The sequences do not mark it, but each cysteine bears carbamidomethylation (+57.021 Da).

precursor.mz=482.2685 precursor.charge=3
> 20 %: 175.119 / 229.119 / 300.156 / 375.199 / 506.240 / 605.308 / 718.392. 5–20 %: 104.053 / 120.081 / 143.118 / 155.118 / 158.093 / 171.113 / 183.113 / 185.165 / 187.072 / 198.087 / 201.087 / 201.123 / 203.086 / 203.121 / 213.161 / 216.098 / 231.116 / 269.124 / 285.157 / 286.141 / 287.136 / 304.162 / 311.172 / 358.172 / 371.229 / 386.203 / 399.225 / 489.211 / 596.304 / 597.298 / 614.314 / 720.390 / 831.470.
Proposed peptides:
- LDAVNTLLVMAER 99%
Precursor error: +5.6 ppm; Matched intensity: 91%; Bond coverage: 10 of 12; From protein: Myoferlin (Myof, Q69ZN7); Position in protein: 641-653; Residues the ladder does not order: L1-D2, N5-T6
Fragment assignments:
175.119  y1
304.162  y2
375.199  y3
506.240  y4
605.308  y5
718.392  y6
831.470  y7
229.119  b2
300.156  b3
399.225  b4
614.314  b6
158.093  y1-NH3
287.136  y2-NH3
358.172  y3-NH3
489.211  y4-NH3
596.304  b6-H2O
201.123  a2
371.229  a4
143.118  int. AV-CO
171.113  int. AV
185.165  int. LV-CO
187.072  int. DA
198.087  int. NT-H2O
201.087  int. AE
203.086  int. MA
203.121  int. VM-CO
213.161  int. LV
216.098  int. NT
231.116  int. VM
285.157  int. AVN
286.141  int. DAV
386.203  int. AVNT
104.053  immonium M

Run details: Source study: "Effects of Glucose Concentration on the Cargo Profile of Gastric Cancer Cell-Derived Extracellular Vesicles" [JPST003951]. The sample is from Mus musculus. Recorded for this sample: strain: GAN-KP gastric cancer cells; material: extracellular vesicles from conditioned medium. The sample was digested using trypsin. The peptides were measured on Q Exactive.